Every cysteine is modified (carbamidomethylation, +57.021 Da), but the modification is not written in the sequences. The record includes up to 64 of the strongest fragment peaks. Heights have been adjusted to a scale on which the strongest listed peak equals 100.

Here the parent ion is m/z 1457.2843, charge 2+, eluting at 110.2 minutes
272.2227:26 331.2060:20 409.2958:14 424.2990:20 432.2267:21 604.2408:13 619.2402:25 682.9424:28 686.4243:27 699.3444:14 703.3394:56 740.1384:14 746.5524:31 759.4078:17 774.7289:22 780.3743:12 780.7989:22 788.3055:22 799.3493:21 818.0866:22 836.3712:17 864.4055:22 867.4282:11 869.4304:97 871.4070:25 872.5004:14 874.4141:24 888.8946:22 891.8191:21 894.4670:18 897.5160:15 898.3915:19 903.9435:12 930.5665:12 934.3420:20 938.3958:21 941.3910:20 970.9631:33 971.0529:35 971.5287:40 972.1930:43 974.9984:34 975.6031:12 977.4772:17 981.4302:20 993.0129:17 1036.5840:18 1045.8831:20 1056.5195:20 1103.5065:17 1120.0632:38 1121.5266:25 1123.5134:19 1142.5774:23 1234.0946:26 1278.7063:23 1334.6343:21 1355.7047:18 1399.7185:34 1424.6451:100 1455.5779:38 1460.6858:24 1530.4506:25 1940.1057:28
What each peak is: 331.2060 -> y_3 +GVR, 686.4243 -> y_6 +EII, 1940.1057 -> y_17, 1121.5266 -> b_9, 1103.5065 -> b_9-H2O
Proposed sequence: DDFQNLIQFPEVEVVEVLLEIIGVR - low, 60% / PTSGGSKAVYVPSQFNPIPSAVVDRALR - very low, 10%
Neutral mass: 2912.554 Da

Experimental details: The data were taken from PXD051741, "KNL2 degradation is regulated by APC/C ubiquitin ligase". Organism of origin: Arabidopsis thaliana. The sample: extract: IgG bead affinity purification, in-gel tryptic digest. Peptides were generated by digestion with trypsin. Source instrument: maXis.